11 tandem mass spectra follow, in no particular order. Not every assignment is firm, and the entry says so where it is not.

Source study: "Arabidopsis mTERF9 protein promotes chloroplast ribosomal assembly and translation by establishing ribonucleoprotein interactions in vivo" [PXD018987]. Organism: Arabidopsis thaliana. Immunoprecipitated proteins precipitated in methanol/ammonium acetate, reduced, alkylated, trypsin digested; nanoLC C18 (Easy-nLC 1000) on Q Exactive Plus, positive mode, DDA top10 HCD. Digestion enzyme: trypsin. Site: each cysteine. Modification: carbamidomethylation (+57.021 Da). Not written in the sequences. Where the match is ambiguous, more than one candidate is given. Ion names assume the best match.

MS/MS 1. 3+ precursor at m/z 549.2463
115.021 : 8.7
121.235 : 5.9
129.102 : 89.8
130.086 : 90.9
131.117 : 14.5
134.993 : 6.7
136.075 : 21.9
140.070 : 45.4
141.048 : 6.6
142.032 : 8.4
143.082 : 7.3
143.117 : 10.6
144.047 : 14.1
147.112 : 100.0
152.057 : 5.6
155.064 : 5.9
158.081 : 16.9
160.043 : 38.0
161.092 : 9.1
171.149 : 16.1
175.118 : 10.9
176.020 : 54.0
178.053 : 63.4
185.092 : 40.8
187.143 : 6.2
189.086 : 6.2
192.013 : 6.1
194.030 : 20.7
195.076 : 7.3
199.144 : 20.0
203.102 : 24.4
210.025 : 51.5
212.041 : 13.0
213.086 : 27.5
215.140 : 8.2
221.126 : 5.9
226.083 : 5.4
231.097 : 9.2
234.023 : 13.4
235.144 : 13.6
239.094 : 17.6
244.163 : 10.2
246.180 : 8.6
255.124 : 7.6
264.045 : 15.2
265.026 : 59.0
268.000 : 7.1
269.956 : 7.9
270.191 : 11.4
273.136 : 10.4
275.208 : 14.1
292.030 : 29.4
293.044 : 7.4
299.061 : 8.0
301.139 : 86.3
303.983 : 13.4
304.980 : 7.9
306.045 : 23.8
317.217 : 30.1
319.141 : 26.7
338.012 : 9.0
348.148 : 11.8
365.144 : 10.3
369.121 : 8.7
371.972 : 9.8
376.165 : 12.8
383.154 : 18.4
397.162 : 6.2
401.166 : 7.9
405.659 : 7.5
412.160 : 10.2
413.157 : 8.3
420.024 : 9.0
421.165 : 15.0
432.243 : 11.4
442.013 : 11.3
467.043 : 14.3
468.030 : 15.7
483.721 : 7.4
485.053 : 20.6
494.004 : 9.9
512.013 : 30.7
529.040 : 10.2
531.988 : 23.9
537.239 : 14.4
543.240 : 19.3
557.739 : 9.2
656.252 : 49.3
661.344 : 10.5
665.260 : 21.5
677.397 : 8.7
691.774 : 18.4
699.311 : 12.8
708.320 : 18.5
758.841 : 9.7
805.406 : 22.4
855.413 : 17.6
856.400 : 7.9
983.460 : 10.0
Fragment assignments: {"147.112": "y1 +K", "246.180": "y2 +V", "317.217": "y3 +A", "432.243": "y4 +D", "661.344": "y6 +TQ", "805.406": "y8 +GS", "557.739": "y11++ +VGD[Cation:Ca]", "708.320": "y14++ +STI", "758.841": "y15++ +T", "231.097": "b2 +ET", "129.102": "y1-H2O", "130.086": "y1-NH3", "699.311": "y14-H2O++", "213.086": "b2-H2O", "401.166": "b4-H2O", "203.102": "a2", "543.240": "precursor-H2O+++"}
Leading candidate: ETSTIVGDGSTQDAVK + a calcium ion in place of two protons (+37.947 Da) (site open), highly likely

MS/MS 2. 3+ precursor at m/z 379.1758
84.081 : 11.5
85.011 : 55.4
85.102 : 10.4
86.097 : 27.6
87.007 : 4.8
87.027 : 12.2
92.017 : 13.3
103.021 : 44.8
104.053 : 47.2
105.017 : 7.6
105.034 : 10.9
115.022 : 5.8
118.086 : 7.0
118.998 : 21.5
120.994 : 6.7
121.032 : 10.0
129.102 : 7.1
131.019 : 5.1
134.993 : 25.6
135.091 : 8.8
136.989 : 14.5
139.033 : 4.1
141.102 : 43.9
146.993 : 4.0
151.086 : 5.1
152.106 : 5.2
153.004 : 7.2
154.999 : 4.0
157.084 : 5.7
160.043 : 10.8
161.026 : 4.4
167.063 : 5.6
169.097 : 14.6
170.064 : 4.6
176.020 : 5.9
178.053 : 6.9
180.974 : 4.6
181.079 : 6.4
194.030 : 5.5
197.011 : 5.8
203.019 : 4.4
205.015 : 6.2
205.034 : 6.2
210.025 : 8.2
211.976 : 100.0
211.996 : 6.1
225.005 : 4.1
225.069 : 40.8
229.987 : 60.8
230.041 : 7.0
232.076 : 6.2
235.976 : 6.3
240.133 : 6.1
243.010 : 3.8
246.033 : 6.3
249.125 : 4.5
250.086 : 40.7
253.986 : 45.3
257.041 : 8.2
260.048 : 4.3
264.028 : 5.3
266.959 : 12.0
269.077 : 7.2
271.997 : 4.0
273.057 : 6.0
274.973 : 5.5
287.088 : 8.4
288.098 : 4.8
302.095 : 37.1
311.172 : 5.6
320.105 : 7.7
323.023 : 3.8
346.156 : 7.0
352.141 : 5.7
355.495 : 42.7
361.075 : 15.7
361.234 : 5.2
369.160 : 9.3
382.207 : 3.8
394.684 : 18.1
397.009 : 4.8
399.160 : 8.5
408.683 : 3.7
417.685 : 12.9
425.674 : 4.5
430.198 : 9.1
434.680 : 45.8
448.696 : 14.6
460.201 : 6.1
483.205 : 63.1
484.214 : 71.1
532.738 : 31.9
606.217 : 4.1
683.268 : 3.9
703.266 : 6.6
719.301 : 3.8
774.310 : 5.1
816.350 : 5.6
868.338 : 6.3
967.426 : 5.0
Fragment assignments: {"118.086": "y1 +V", "249.125": "y2 +M", "683.268": "y6", "967.426": "y10", "355.495": "y11+++ +P", "169.097": "b2 +AP", "240.133": "b3 +A", "311.172": "b4 +A", "382.207": "b5 +A", "774.310": "b9", "151.086": "b2-H2O", "141.102": "a2", "86.097": "imm L/I", "104.053": "imm M"}
Leading candidate: APAAAAPEGLMV with a calcium ion in place of two protons (+37.947 Da); the site is not settled, about even

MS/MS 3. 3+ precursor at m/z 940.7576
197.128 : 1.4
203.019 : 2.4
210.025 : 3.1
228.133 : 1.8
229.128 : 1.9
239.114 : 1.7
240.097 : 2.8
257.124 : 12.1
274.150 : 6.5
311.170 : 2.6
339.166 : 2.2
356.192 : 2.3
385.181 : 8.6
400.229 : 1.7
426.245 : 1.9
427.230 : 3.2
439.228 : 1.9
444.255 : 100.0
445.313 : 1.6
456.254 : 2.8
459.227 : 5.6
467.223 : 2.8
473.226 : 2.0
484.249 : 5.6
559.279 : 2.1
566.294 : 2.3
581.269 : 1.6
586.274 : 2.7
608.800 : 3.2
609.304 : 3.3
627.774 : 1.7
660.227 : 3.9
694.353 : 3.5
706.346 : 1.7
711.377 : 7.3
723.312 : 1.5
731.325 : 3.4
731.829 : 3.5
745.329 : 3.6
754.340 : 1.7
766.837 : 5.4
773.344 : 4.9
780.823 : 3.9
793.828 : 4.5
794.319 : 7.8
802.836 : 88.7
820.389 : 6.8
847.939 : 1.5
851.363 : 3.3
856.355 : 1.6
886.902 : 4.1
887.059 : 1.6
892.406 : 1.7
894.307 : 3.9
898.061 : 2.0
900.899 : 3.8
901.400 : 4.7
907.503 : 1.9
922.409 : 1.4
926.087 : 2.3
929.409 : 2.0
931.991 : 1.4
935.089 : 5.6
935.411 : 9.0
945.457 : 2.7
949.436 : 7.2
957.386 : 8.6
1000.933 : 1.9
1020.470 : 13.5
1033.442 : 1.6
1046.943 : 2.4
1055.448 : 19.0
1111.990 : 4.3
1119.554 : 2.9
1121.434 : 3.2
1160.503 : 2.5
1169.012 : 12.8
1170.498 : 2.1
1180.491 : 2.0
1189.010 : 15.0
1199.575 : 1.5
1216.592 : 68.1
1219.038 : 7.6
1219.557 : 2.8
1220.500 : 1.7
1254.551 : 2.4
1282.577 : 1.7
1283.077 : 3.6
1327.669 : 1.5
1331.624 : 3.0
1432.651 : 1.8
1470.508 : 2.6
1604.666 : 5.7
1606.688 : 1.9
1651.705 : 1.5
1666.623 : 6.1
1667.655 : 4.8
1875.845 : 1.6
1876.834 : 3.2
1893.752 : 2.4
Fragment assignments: {"444.255": "y4", "559.279": "y5 +D", "706.346": "y6 +F", "820.389": "y7 +N", "949.436": "y8 +E", "1020.470": "y9 +A", "1119.554": "y10 +V", "1216.592": "y11 +P", "608.800": "y11++", "1331.624": "y12 +D", "1432.651": "y13 +T", "957.386": "y17++", "1055.448": "y19++ +PV", "1111.990": "y20++ +L", "1169.012": "y21++ +N", "1282.577": "y23++ +QV", "257.124": "b3 +GAQ", "385.181": "b4 +Q", "484.249": "b5 +V", "711.377": "b7 +NL", "907.503": "b9 +PV", "1604.666": "b15", "426.245": "y4-H2O", "427.230": "y4-NH3", "1199.575": "y11-NH3", "1046.943": "y19-NH3++", "1160.503": "y21-NH3++", "239.114": "b3-H2O", "240.097": "b3-NH3", "467.223": "b5-NH3", "581.269": "b6-NH3", "694.353": "b7-NH3", "229.128": "a3", "456.254": "a5", "935.089": "precursor-NH3+++", "197.128": "internal PV", "228.133": "internal QV", "356.192": "internal QQV", "609.304": "y11++ M+1", "1283.077": "y23++ M+1"}
Leading candidate: GAQQVNLPVPEGCTDPVAENFDPTAR + a calcium ion in place of two protons (+37.947 Da) (site open), highly likely

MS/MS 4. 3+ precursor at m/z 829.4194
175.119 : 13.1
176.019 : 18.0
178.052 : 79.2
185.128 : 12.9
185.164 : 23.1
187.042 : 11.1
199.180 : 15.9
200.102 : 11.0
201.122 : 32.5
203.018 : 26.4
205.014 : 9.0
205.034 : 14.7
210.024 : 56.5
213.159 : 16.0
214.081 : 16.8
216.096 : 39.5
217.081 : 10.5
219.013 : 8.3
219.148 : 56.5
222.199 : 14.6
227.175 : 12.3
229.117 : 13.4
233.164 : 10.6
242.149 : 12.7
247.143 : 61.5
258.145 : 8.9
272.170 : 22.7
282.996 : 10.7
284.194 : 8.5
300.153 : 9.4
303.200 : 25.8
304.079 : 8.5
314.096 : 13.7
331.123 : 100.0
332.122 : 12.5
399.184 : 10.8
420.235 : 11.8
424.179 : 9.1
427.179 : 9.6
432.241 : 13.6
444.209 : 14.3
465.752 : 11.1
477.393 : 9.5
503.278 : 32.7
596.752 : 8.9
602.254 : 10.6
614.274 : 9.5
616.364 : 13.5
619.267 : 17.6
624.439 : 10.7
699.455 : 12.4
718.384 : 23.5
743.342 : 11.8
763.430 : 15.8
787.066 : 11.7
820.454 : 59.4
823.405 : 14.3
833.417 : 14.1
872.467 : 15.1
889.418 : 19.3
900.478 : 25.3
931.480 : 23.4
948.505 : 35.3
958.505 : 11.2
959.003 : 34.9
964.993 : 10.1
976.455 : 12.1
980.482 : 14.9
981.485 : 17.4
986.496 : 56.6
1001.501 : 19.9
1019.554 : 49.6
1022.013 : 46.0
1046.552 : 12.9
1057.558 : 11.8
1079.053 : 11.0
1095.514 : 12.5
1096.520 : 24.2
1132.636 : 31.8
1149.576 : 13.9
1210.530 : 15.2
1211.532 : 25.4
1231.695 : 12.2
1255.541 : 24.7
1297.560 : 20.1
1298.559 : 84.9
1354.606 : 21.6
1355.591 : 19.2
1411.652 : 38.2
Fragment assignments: {"303.200": "y3 +GVK", "432.241": "y4 +E", "503.278": "y5 +A", "616.364": "y6 +I", "763.430": "y7 +F", "820.454": "y8 +G", "948.505": "y9 +Q", "1019.554": "y10 +A", "1132.636": "y11 +L", "1231.695": "y12 +V", "986.496": "y20++", "1022.013": "y21++ +A", "216.096": "b2 +TN", "331.123": "b3 +D", "444.209": "b4 +L", "1255.541": "b13", "1354.606": "b14 +V", "931.480": "y9-NH3", "465.752": "y9-H2O++", "314.096": "b3-NH3", "427.179": "b4-NH3", "823.405": "precursor-H2O+++", "242.149": "internal LAG", "284.194": "internal VLA", "300.153": "internal DLA"}
Leading candidate: TNDLAGDGTTTSVVLAQGFIAEGVK + a sodium ion in place of a proton (+21.982 Da) (site open), highly likely

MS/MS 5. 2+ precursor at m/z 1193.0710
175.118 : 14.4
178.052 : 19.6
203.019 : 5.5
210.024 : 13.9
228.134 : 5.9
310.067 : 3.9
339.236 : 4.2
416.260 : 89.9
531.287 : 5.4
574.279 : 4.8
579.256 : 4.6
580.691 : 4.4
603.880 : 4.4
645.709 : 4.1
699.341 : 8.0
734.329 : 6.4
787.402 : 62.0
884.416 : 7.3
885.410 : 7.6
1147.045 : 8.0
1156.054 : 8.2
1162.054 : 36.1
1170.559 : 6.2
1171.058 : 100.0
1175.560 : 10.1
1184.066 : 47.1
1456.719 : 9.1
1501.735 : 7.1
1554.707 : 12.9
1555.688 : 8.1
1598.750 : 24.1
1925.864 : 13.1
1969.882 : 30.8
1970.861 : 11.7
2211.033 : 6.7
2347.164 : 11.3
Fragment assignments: {"175.118": "y1 +R", "416.260": "y4 +AIG", "531.287": "y5 +D", "787.402": "y8 +ANA", "228.134": "b2 +VQ", "579.256": "b5 +LAE[Cation:Ca]", "1598.750": "b15", "1969.882": "b19", "2211.033": "b22 +AIG", "699.341": "y7-NH3", "884.416": "y9-H2O", "885.410": "y9-NH3", "1184.066": "precursor-H2O++"}
Leading candidate: VQLAETYLSQAALGDANADAIGR with a calcium ion in place of two protons (+37.947 Da); the site is not settled, about even

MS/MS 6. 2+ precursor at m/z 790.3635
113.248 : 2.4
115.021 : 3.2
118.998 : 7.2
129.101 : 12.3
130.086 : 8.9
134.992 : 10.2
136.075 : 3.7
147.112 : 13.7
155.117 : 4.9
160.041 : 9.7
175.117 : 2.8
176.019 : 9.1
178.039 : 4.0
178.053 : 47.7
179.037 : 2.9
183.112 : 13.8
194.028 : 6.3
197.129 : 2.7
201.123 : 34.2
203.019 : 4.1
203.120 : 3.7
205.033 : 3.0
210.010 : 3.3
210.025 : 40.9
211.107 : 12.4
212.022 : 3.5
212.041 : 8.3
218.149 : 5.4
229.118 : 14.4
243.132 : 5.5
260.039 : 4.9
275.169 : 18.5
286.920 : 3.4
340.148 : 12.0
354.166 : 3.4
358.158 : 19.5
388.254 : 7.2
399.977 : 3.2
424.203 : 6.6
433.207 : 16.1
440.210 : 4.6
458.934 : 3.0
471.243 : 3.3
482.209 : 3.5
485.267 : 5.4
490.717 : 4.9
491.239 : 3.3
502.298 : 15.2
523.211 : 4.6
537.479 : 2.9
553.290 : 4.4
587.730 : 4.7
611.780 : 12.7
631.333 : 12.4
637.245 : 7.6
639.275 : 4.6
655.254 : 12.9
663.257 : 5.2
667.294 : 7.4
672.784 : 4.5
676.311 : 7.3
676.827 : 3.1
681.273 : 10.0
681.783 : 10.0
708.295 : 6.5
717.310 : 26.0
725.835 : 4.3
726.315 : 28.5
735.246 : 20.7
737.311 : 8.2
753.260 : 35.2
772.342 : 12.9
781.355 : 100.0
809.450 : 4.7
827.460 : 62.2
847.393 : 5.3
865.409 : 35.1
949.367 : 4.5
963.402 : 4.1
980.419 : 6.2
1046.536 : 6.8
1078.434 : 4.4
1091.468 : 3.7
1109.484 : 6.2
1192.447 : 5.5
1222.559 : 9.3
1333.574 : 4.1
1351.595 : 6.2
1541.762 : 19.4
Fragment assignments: {"147.112": "y1 +K", "218.149": "y2 +A", "275.169": "y3 +G", "388.254": "y4 +I", "502.298": "y5 +N", "631.333": "y6 +E", "827.460": "y8 +PV", "980.419": "y9 +D[Cation:Ca]", "490.717": "y9++", "1109.484": "y10 +E", "1222.559": "y11 +L", "611.780": "y11++", "1351.595": "y12 +E", "676.311": "y12++", "725.835": "y13++ +V", "229.118": "b2 +EV", "358.158": "b3 +E", "471.243": "b4 +L", "753.260": "b6 +ED[Cation:Ca]", "949.367": "b8 +PV", "1078.434": "b9 +E", "1192.447": "b10 +N", "129.101": "y1-H2O", "130.086": "y1-NH3", "485.267": "y5-NH3", "809.450": "y8-H2O", "963.402": "y9-NH3", "482.209": "y9-NH3++", "1091.468": "y10-H2O", "1333.574": "y12-H2O", "667.294": "y12-H2O++", "211.107": "b2-H2O", "340.148": "b3-H2O", "735.246": "b6-H2O", "201.123": "a2", "781.355": "precursor-H2O++", "197.129": "internal PV", "243.132": "internal EL", "440.210": "internal PVEN"}
Leading candidate: EVELEDPVENIGAK + a calcium ion in place of two protons (+37.947 Da) (site open), highly likely

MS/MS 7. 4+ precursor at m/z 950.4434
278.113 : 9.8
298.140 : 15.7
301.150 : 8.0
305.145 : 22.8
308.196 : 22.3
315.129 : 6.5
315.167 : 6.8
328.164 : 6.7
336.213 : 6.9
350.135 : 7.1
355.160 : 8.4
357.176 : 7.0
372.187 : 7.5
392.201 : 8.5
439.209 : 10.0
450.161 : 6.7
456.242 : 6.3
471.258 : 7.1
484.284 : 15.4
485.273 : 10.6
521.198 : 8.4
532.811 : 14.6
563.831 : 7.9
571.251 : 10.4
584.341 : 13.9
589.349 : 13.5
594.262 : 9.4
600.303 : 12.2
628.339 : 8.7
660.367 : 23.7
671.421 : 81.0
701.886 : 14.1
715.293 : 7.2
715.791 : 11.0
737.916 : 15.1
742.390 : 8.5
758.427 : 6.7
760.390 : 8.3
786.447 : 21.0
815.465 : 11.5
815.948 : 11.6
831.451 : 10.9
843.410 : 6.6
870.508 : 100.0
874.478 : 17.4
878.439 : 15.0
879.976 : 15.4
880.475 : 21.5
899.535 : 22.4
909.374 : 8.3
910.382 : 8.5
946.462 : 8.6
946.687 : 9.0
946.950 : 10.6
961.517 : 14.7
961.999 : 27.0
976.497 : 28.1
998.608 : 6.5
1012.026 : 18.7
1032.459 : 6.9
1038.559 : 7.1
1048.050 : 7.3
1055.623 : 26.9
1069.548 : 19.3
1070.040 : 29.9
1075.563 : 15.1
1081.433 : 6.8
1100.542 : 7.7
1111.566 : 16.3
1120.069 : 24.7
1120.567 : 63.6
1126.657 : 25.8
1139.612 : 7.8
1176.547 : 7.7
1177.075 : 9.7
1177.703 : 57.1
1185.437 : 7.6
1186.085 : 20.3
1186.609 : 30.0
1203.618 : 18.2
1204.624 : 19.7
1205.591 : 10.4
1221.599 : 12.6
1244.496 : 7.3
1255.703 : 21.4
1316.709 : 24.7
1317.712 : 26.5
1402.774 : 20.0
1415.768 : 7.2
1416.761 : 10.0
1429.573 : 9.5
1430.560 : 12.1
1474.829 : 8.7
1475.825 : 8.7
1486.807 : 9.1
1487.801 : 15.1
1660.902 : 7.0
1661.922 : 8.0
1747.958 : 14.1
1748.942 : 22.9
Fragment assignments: {"671.421": "y6", "336.213": "y6++", "786.447": "y7 +D", "899.535": "y8 +I", "998.608": "y9 +V", "1055.623": "y10 +G", "1126.657": "y11 +A", "563.831": "y11++", "1255.703": "y12 +E", "1402.774": "y13 +F", "701.886": "y13++", "758.427": "y14++ +L", "815.465": "y15++ +N", "879.976": "y16++ +E", "961.517": "y17++ +Y", "1012.026": "y18++ +T", "1069.548": "y19++ +D", "1120.069": "y20++ +T", "392.201": "b3 +IMF", "594.262": "b5 +SD", "909.374": "b7 +WE", "1081.433": "b9 +N[Deamidated]G", "1244.496": "b10 +Y", "1429.573": "b12 +NA", "1111.566": "y20-NH3++", "1177.075": "y21-NH3++", "350.135": "internal FSD", "357.176": "internal ENL", "450.161": "internal N[Deamidated]GYN", "880.475": "y16++ M+1", "910.382": "b7 M+1", "1120.567": "y20++ M+1"}
Leading candidate: IMFSDWEN[Deamidated]GYNAMTDTYENLFEAGVIDPAKVTR, more likely than not

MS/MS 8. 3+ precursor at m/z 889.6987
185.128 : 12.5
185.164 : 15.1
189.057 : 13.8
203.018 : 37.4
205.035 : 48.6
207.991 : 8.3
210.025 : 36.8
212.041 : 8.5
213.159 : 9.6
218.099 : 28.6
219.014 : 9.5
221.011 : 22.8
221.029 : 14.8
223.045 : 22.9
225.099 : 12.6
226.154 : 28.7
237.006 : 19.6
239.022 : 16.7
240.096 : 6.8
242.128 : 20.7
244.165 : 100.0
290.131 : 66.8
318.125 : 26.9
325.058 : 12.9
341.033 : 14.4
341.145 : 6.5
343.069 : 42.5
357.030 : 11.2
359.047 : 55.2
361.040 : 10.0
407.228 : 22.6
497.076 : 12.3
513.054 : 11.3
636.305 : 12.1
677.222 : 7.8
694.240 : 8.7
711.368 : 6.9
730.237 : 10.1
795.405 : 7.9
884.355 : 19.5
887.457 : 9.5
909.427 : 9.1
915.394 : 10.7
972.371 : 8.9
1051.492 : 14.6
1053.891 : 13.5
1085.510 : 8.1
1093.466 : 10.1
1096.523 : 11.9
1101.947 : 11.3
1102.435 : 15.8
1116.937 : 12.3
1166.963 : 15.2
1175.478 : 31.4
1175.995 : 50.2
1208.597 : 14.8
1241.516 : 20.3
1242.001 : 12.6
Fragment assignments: {"244.165": "y2 +PK", "407.228": "y3 +Y", "795.405": "y6 +TTW", "1208.597": "y9 +IWN", "915.394": "y15++", "1101.947": "y18++ +DEE", "1175.478": "y19++ +F", "318.125": "b2 +WM", "226.154": "y2-H2O", "1166.963": "y19-NH3++", "290.131": "a2"}
Leading candidate: WMFDEEEANGPDIWNTTWYPK, carrying a calcium ion in place of two protons (+37.947 Da) at an undetermined site, about even

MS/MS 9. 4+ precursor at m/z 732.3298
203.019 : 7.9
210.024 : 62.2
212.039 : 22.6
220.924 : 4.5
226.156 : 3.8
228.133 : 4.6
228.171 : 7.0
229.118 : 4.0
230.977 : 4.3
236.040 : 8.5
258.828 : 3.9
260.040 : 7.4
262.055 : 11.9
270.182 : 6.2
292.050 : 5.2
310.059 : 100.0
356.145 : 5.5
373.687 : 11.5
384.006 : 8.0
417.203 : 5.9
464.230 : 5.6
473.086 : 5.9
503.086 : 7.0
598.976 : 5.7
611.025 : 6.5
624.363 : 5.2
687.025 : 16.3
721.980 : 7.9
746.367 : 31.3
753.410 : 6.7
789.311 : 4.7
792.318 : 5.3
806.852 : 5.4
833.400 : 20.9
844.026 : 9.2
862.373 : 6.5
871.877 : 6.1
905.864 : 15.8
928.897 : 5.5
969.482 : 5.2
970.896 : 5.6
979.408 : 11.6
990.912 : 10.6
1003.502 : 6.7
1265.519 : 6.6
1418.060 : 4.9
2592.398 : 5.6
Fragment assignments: {"464.230": "y4", "746.367": "y7 +PNA", "373.687": "y7++", "833.400": "y8 +S", "417.203": "y8++", "1003.502": "y10 +GI", "806.852": "y15++", "928.897": "y17++ +DE", "979.408": "y18++ +T", "270.182": "b3 +GIV", "624.363": "b6 +KPE", "753.410": "b7 +E", "969.482": "b9 +SE", "905.864": "b16++", "990.912": "b18++ +LG", "862.373": "y16-H2O++", "970.896": "y18-NH3++", "356.145": "internal PEE"}
Leading candidate: GIVKPEESETDEDDLDLGISPNATSEK + a calcium ion in place of two protons (+37.947 Da) (site open), about even

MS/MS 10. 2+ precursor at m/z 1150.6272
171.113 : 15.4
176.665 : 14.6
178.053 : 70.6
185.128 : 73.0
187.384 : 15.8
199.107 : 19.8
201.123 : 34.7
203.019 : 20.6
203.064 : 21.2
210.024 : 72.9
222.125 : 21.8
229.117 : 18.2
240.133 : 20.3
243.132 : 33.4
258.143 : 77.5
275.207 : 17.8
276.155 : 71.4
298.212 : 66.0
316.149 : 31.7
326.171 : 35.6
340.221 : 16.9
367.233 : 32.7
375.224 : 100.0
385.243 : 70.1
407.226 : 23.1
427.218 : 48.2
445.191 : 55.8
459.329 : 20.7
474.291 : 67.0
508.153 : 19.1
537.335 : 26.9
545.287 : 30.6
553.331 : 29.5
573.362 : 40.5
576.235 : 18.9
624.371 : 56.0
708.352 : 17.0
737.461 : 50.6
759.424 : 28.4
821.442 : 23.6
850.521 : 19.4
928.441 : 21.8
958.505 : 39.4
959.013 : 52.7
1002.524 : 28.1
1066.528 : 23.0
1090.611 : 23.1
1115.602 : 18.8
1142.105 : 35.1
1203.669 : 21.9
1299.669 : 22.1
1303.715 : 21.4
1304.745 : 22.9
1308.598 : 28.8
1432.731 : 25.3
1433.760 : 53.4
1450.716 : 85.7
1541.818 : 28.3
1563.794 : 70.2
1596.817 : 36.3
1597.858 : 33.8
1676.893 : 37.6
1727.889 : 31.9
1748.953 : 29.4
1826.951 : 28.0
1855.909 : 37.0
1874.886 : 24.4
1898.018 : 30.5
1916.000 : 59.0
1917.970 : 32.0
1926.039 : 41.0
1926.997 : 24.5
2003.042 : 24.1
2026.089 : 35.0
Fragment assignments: {"276.155": "y2 +EK", "375.224": "y3 +V", "474.291": "y4 +V", "573.362": "y5 +V", "759.424": "y7 +GE", "1066.528": "y10 +GVE[Cation:Na]", "1450.716": "y14", "1563.794": "y15 +I", "1676.893": "y16 +L", "1916.000": "y19 +PAA", "958.505": "y19++", "2003.042": "y20 +S", "185.128": "b2 +AL", "298.212": "b3 +L", "385.243": "b4 +S", "553.331": "b6 +PA", "624.371": "b7 +A", "737.461": "b8 +L", "1541.818": "b16", "1727.889": "b18 +GE", "1826.951": "b19 +V", "1926.039": "b20 +V", "258.143": "y2-H2O", "1898.018": "y19-H2O", "367.233": "b4-H2O", "1142.105": "precursor-NH3++", "201.123": "internal LS", "229.117": "internal EV", "240.133": "internal PAA", "537.335": "internal PAALIA", "959.013": "y19++ M+1"}
Leading candidate: ALLSPAALIAQNAGVEGEVVVEK and a sodium ion in place of a proton (+21.982 Da), position not fixed by the fragments, highly likely

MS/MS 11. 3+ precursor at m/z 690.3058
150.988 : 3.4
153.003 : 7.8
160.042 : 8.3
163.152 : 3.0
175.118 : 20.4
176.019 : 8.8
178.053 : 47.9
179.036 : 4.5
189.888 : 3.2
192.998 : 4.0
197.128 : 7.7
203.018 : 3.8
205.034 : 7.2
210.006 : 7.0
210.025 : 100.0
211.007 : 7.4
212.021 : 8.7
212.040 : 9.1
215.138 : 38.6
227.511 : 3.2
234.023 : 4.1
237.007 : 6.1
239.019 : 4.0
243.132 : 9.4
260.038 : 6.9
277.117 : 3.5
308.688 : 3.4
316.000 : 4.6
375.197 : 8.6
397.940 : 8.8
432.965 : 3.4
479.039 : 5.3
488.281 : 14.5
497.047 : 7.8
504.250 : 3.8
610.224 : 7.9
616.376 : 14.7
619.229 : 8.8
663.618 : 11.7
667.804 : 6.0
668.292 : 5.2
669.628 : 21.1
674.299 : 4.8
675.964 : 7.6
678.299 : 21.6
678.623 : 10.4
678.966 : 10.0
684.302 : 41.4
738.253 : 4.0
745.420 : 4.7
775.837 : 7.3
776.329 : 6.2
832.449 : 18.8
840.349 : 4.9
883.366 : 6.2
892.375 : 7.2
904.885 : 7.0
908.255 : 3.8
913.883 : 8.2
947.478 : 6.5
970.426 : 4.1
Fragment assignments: {"175.118": "y1 +R", "375.197": "y3 +AE", "488.281": "y4 +L", "616.376": "y5 +K", "308.688": "y5++", "745.420": "y6 +E", "832.449": "y7 +S", "947.478": "y8 +D", "775.837": "y13++", "840.349": "y14++ +E", "913.883": "y15++ +F", "970.426": "y16++ +L", "243.132": "b2 +EL", "883.366": "b15++", "904.885": "y15-H2O++", "215.138": "a2", "684.302": "precursor-H2O+++"}
Leading candidate: ELFETDSVYDSEKLAER and a calcium ion in place of two protons (+37.947 Da), position not fixed by the fragments, highly likely